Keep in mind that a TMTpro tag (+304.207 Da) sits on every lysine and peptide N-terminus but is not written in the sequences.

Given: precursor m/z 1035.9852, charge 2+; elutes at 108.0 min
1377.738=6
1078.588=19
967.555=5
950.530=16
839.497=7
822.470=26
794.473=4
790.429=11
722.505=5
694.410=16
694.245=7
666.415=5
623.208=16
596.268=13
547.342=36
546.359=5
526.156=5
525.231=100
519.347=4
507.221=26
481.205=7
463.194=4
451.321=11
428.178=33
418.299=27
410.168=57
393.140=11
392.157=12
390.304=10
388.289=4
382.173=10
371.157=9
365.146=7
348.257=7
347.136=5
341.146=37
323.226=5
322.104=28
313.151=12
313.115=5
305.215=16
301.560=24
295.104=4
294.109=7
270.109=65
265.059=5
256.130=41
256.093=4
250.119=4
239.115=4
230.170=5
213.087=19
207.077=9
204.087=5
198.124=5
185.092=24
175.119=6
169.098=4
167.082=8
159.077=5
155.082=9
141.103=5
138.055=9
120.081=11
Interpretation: LEFQQQLGEAPGDAS(ph)P
Confidence: good, 90%
Modified residues: phosphorylation on S15 | Formula: C81[13C]7H137N20[15N]2O33P | Precursor mass error: -3.5 ppm | Bond coverage: 9 of 15 | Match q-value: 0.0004
Interpreted peaks:
mz,ion
526.156,y5
623.208,y6
694.245,y7
418.299,b1
547.342,b2
694.410,b3
822.470,b4
950.530,b5
1078.588,b6
1377.738,b9
185.092,y2-H3PO4
265.059,y2-H2O
256.130,y3-H3PO4
371.157,y4-H3PO4
428.178,y5-H3PO4
525.231,y6-H3PO4
596.268,y7-H3PO4
390.304,a1
519.347,a2
666.415,a3
794.473,a4
141.103,int(AP-CO)
155.082,int(PG)
169.098,int(AP)
270.109,int(PGD)
341.146,int(APGD)
120.081,imm F
305.215,intact tag

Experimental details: Species: Mus musculus. Brains lysed, digested, labeled with 16 TMT tags and pooled; basic pH RP fractionation, 95% phosphopeptide enrichment and 5% whole proteome; nano-LC 2.5 h (proteome) or 4 h (phospho) gradient on Q Exactive HF. The sample: material: brain. enzyme=trypsin. Precursors were fragmented using HCD; instrument: Q Exactive HF.